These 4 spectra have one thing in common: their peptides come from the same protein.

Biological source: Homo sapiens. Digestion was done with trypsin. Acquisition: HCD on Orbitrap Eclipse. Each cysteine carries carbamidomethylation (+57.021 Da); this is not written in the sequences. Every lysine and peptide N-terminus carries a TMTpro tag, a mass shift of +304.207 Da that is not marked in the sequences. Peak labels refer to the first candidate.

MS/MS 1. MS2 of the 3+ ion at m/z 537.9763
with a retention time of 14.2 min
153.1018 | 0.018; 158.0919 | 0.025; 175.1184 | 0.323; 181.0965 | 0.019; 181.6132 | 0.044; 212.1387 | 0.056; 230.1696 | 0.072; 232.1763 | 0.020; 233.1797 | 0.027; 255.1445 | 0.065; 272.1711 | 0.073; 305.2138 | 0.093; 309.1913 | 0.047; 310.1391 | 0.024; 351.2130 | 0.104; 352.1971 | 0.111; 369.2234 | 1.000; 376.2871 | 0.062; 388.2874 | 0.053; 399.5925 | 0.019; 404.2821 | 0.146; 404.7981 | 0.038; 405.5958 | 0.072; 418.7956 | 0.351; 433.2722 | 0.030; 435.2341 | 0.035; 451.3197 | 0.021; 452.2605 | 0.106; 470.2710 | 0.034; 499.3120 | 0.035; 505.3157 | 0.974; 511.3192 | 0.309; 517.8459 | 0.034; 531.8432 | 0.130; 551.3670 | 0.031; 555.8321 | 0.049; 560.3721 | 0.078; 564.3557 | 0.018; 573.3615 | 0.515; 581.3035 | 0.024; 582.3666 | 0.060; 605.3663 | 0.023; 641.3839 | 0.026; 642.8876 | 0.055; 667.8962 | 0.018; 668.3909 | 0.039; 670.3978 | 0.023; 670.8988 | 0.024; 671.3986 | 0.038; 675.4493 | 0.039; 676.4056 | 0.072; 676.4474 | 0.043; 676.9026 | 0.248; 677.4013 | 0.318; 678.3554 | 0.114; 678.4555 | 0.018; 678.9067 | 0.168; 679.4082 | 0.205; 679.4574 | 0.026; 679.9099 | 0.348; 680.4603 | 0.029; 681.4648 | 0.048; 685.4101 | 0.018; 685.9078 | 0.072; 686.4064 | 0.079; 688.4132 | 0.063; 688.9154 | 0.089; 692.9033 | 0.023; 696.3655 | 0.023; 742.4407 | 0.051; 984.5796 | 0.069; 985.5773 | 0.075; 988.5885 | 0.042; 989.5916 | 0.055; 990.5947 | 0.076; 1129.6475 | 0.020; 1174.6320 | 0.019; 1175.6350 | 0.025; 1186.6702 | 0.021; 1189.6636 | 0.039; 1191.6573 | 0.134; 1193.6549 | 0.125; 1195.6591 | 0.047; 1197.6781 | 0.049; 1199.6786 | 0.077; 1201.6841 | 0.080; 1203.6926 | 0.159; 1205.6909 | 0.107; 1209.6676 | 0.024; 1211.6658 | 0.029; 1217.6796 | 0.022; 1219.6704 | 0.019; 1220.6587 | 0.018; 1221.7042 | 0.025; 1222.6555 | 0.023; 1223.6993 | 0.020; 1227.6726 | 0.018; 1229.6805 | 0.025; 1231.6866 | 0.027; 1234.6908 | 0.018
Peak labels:
y1 +R: 175.1184
y2 +P: 272.1711
y3 +P: 369.2234
b1 +V: 404.2821
b2++ +K: 418.7956
b4++ +PE: 531.8432
y1-NH3: 158.0919
y2-NH3: 255.1445
y3-H2O: 351.2130
y3-NH3: 352.1971
y4-H3PO4: 452.2605
y5-H3PO4: 581.3035
y6-H3PO4: 678.3554
y7-H3PO4++: 555.8321
b5-H3PO4++: 573.3615
a1: 376.2871
parent-H3PO4+++: 505.3157
cleaved tag: 305.2138
Top hit: VKPET[Phospho]PPR
Probability: 99%
Competing matches: none

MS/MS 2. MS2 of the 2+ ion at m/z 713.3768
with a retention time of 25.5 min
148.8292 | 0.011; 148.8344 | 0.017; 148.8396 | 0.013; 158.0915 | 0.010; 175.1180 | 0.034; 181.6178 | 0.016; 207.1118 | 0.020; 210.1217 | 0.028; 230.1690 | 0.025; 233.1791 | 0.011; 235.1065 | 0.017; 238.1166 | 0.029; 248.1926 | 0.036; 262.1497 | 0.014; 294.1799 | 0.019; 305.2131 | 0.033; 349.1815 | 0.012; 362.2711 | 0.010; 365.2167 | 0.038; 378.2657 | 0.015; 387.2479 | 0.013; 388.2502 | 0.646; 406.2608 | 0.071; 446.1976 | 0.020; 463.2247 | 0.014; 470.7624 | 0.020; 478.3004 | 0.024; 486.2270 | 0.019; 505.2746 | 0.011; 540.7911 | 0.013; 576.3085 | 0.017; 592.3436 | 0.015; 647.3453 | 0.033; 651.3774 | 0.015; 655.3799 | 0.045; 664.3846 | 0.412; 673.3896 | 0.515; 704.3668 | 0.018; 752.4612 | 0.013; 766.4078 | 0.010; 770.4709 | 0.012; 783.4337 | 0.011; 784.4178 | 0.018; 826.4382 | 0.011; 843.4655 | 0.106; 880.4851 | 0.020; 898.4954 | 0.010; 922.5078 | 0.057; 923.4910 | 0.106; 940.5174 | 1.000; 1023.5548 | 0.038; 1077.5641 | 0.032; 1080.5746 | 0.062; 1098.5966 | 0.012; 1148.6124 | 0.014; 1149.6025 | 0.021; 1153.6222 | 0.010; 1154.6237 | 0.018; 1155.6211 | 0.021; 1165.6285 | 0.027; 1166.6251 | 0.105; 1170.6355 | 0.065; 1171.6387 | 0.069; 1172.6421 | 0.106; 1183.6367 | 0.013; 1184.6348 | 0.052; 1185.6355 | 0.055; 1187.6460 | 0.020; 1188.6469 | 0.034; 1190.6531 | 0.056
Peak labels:
y1 +R: 175.1180
y2 +S: 262.1497
y3 +S: 349.1815
y4 +N: 463.2247
y5 +L: 576.3085
y6 +A: 647.3453
y8 +PV: 843.4655
y9 +P: 940.5174
y9++: 470.7624
b1 +T[Phospho]: 486.2270
b7: 1077.5641
y1-NH3: 158.0915
y4-NH3: 446.1976
y8-NH3: 826.4382
y9-H2O: 922.5078
y9-NH3: 923.4910
b5-H3PO4: 752.4612
parent-H3PO4++: 664.3846
parent-H2O++: 704.3668
internal-PPV: 294.1799
internal-PPVA: 365.2167
internal-PPVAL: 478.3004
internal-PPVALN: 592.3436
cleaved tag: 305.2131
Top hit: T[Phospho]PPVALNSSR
Probability: 99%
Competing matches: none

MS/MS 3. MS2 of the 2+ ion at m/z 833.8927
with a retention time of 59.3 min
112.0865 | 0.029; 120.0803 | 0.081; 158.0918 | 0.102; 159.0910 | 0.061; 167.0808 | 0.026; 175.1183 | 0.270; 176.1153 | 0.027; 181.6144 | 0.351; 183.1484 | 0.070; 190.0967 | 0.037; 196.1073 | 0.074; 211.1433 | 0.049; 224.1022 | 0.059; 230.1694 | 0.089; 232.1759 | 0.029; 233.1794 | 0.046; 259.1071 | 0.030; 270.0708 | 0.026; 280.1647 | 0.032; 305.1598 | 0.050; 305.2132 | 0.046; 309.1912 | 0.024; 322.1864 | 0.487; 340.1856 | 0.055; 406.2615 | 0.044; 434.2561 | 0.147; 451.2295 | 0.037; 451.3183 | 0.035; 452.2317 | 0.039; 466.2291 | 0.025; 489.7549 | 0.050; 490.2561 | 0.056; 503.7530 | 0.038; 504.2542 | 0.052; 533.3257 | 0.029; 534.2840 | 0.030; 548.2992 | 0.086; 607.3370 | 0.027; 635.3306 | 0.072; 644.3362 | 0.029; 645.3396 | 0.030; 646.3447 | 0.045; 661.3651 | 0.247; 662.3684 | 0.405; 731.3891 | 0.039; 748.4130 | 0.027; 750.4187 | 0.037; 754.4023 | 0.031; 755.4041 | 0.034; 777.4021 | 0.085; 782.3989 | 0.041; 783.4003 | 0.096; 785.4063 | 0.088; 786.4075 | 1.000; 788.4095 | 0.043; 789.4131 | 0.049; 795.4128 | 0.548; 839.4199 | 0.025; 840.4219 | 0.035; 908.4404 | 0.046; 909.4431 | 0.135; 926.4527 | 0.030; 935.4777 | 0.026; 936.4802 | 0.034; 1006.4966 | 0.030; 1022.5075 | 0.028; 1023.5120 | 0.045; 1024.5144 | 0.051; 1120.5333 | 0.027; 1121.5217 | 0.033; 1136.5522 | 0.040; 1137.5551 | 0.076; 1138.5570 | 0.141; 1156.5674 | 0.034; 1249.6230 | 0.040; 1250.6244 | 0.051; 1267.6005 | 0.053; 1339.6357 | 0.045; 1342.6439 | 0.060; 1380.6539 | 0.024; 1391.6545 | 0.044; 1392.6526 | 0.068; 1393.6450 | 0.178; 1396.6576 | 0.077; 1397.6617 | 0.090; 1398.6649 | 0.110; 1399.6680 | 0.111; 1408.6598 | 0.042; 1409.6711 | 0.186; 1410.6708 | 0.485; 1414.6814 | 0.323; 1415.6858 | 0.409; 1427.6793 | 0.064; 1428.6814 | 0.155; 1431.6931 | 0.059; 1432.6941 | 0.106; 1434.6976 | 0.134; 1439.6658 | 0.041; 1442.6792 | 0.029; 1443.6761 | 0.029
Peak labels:
y1 +R: 175.1183
y2 +F: 322.1864
y3 +E: 451.2295
y5 +PL: 661.3651
b1 +E: 434.2561
b2 +N: 548.2992
b3 +S: 635.3306
b4 +F: 782.3989
b5 +G: 839.4199
y1-NH3: 158.0918
y2-NH3: 305.1598
y5-NH3: 644.3362
b6-H3PO4: 908.4404
a1: 406.2615
a3: 607.3370
a4: 754.4023
imm(R-NH3): 112.0865
imm(F): 120.0803
cleaved tag: 305.2132
Top hit: ENSFGS[Phospho]PLEFR
Probability: 99%
Competing matches: none

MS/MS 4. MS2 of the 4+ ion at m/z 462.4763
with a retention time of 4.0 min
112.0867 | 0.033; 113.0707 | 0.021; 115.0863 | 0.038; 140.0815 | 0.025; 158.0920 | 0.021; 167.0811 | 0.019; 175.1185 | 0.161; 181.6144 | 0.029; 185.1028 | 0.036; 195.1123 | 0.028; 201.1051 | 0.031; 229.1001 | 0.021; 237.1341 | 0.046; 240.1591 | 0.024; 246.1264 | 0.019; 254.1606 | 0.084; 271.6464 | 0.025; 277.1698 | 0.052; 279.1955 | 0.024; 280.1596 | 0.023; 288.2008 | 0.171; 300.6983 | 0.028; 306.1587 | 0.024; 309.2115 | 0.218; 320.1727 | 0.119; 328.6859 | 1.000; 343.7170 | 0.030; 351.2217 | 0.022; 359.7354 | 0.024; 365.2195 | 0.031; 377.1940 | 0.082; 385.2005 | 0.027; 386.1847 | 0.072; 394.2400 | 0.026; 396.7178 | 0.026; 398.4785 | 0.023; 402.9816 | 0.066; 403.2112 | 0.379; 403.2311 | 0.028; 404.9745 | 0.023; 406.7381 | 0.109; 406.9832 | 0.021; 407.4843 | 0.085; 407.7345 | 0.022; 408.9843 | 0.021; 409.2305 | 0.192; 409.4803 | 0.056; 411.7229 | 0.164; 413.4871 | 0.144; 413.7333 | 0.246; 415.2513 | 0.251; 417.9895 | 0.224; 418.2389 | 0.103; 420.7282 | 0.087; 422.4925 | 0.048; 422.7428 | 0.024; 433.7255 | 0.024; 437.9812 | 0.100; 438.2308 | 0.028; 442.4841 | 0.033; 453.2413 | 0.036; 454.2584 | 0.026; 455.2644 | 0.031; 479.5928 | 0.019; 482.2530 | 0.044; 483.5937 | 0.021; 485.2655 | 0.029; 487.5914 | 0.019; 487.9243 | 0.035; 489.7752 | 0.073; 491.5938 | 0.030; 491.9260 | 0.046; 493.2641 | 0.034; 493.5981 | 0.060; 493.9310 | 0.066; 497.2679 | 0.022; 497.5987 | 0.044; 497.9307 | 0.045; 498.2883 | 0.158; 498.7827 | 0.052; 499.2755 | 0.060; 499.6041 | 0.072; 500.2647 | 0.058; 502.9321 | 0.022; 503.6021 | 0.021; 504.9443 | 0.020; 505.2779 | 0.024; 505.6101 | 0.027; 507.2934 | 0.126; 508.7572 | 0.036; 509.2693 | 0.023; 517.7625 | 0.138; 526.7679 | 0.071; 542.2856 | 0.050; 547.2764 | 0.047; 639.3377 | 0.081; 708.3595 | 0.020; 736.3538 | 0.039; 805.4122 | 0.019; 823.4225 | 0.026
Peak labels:
y1 +R: 175.1185
y2 +M: 306.1587
y3 +P: 403.2112
y4++ +R: 280.1596
y5++ +P: 328.6859
b2++ +RR: 309.2115
y1-NH3: 158.0920
y3-H2O: 385.2005
y3-NH3: 386.1847
y4-NH3: 542.2856
y4-NH3++: 271.6464
y5-NH3: 639.3377
y5-NH3++: 320.1727
y7-H3PO4++: 411.7229
b2-NH3++: 300.6983
b3-NH3++: 365.2195
b4-H3PO4++: 415.2513
b6-H3PO4++: 547.2764
parent-H3PO4++++: 437.9812
internal-PRPM: 482.2530
imm(R-NH3): 112.0867
parent-H3PO4++++ 13C: 438.2308
Top hit: RRET[Phospho]PS[Phospho]PRPMR
Probability: 99%
Competing matches: none

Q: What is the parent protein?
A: Serine/arginine repetitive matrix protein 2 (SRRM2, Q9UQ35).